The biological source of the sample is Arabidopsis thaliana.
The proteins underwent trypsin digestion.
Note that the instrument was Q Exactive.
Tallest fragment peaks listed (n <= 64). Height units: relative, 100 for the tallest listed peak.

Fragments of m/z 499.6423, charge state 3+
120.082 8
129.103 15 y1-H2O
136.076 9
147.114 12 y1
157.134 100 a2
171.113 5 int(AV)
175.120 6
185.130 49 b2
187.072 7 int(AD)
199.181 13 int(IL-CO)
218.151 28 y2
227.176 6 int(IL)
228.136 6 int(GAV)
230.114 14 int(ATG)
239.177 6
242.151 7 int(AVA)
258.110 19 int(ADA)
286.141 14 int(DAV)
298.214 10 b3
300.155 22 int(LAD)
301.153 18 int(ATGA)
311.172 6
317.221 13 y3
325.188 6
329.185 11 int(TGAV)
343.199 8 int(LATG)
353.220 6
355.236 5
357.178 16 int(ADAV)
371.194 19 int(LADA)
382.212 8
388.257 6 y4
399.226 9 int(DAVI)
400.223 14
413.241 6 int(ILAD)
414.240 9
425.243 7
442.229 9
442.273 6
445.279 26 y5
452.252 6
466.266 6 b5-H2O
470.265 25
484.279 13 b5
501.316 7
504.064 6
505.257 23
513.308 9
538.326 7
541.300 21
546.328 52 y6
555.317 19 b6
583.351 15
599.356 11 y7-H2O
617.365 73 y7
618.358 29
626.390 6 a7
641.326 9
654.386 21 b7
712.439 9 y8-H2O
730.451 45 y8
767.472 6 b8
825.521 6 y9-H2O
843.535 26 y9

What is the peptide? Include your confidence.
AILADAVILATGAVAK
Assignment confidence: 0.99

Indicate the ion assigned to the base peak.
Identity of m/z 157.134: a2 - the first 2 residues (AI), charge 1+, minus CO.

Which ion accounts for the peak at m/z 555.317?
Assignment for m/z 555.317: b6, i.e. the first 6 residues (AILADA), charge 1+.

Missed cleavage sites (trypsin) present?
Missed sites: 0.